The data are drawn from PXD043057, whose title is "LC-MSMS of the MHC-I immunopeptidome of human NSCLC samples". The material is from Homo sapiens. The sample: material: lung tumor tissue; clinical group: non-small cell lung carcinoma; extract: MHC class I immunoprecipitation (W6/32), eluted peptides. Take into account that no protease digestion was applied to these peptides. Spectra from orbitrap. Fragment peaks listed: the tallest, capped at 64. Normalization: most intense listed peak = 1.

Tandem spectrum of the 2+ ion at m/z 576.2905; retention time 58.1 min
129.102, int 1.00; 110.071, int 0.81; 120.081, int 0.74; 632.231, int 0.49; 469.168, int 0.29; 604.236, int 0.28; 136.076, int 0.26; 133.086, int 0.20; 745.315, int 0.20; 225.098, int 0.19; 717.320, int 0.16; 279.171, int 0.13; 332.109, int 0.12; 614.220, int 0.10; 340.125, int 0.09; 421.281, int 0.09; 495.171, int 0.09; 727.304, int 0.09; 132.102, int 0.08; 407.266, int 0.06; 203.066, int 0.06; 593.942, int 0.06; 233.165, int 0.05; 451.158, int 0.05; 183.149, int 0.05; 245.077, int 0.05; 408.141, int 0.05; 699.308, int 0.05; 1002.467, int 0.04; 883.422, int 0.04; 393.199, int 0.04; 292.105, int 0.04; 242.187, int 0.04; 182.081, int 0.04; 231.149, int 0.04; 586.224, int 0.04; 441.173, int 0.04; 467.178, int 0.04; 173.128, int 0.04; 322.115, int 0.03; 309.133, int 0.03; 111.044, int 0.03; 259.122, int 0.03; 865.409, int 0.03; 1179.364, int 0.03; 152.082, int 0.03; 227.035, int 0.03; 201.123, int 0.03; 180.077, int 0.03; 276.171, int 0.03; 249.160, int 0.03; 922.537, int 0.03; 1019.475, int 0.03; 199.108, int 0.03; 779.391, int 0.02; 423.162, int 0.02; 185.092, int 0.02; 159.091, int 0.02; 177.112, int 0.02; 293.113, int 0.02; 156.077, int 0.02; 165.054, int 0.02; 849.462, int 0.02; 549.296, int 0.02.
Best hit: HSDEYIKFL
Certainty: very high, 99%
PTMs: none; Calculated mass: 1150.5659 Da; Precursor error: +0.5 ppm; Bonds covered: 7 of 8
What each peak is:
129.102, int 1.00 none; 110.071, int 0.81 imm. H; 120.081, int 0.74 imm. F; 632.231, int 0.49 b5; 469.168, int 0.29 b4; 604.236, int 0.28 a5; 136.076, int 0.26 imm. Y; 133.086, int 0.20 none; 745.315, int 0.20 b6; 225.098, int 0.19 b2; 717.320, int 0.16 a6; 279.171, int 0.13 y2; 332.109, int 0.12 int. SDE; 614.220, int 0.10 b5-H2O; 340.125, int 0.09 b3; 421.281, int 0.09 none; 495.171, int 0.09 int. SDEY; 727.304, int 0.09 b6-H2O; 132.102, int 0.08 y1; 407.266, int 0.06 y3; 203.066, int 0.06 int. SD; 593.942, int 0.06 none; 233.165, int 0.05 none; 451.158, int 0.05 b4-H2O; 183.149, int 0.05 none; 245.077, int 0.05 int. DE; 408.141, int 0.05 int. DEY; 699.308, int 0.05 none; 1002.467, int 0.04 b8-H2O; 883.422, int 0.04 none; 393.199, int 0.04 none; 292.105, int 0.04 none; 242.187, int 0.04 int. IK; 182.081, int 0.04 none; 231.149, int 0.04 none; 586.224, int 0.04 none; 441.173, int 0.04 a4; 467.178, int 0.04 none; 173.128, int 0.04 none; 322.115, int 0.03 b3-H2O; 309.133, int 0.03 none; 111.044, int 0.03 none; 259.122, int 0.03 none; 865.409, int 0.03 none; 1179.364, int 0.03 none; 152.082, int 0.03 none; 227.035, int 0.03 none; 201.123, int 0.03 none; 180.077, int 0.03 none; 276.171, int 0.03 int. KF; 249.160, int 0.03 none; 922.537, int 0.03 none; 1019.475, int 0.03 none; 199.108, int 0.03 none; 779.391, int 0.02 none; 423.162, int 0.02 none; 185.092, int 0.02 none; 159.091, int 0.02 none; 177.112, int 0.02 none; 293.113, int 0.02 int. EY; 156.077, int 0.02 none; 165.054, int 0.02 none; 849.462, int 0.02 none; 549.296, int 0.02 none.